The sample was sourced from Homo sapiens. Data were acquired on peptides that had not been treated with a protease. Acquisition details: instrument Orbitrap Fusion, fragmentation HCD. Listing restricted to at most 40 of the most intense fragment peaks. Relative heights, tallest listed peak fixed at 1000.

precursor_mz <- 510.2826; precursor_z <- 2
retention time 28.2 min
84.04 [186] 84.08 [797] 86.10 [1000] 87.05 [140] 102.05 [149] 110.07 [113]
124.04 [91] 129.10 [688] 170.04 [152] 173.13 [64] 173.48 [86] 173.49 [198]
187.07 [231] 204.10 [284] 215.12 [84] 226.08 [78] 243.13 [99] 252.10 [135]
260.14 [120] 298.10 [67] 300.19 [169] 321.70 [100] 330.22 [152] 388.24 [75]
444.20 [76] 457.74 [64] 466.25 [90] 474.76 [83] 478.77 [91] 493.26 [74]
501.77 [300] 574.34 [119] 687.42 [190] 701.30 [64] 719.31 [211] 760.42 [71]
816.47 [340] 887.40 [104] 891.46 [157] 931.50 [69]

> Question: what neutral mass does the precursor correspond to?
1018.551 Da. Working: subtract the proton mass 1.00728 from the m/z, then multiply by 2.

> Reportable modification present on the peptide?
Nope.

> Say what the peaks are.
- y2 +NA, 204.10
- y7, 760.42
- y8 +M, 891.46
- b2 +KM, 260.14
- b3 +K, 388.24
- b5 +SV, 574.34
- b6 +I, 687.42
- b7 +E, 816.47
- y2-NH3, 187.07
- p-NH3²⁺, 501.77
- int. SVI, 300.19
- E-H2O immonium, 84.04
- K-NH3 immonium, 84.08
- L/I immonium, 86.10
- N immonium, 87.05
- E immonium, 102.05

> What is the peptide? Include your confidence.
{"KMKSVIENA": "99%"}

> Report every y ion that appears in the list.
y2, y7 and y8.

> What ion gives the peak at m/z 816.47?
Peak m/z 816.47 -> b7: the first 7 residues (KMKSVIE), charge 1+.